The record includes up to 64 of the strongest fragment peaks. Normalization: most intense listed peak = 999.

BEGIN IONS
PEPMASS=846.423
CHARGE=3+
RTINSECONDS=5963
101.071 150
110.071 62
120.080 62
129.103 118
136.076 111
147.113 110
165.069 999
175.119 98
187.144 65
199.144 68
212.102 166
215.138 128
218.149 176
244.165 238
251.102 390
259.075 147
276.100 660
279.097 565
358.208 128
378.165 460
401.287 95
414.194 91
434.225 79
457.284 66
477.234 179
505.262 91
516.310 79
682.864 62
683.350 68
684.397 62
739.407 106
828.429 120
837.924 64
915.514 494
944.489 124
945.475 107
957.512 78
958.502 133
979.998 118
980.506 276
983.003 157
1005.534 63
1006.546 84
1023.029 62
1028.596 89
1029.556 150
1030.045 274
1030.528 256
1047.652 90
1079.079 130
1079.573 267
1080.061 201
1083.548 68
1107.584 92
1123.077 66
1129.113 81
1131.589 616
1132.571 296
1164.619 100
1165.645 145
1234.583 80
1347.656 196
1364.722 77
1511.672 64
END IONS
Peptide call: M(ox)QPSLALQDDQEHLPSLLATDAK
Probability correct: 90%
Close rivals: n/a
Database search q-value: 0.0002
Residues whose order the peaks leave open: M1-Q2, P3-L5, A6-E12, P15-L18, T20-D21
Peak labels: 101.07 -> immonium Q, 110.07 -> immonium H, 129.10 -> y1-H2O, 147.11 -> y1, 212.10 -> b2-CH4SO, 218.15 -> y2, 259.08 -> b2-NH3, 276.10 -> b2, 434.23 -> y4, 505.26 -> y5, 915.51 -> y9, 983.00 -> y18++, 1028.60 -> y10, 1030.53 -> y19-H2O++, 1123.08 -> y21-NH3++, 1131.59 -> y21++, 1165.65 -> y11
Likely co-fragmented peptide: DYVVVATTRPETMLGDTGVAVNPK, charge 3, m/z 845.11; its peaks: 244.17 -> y2, 279.10 -> b2, 358.21 -> y3, 378.17 -> b3, 477.23 -> b4, 1005.53 -> b9

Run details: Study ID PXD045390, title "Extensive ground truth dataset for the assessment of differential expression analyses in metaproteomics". The digest was prepared with trypsin. Spectra from Orbitrap Exploris 480, fragmentation method HCD.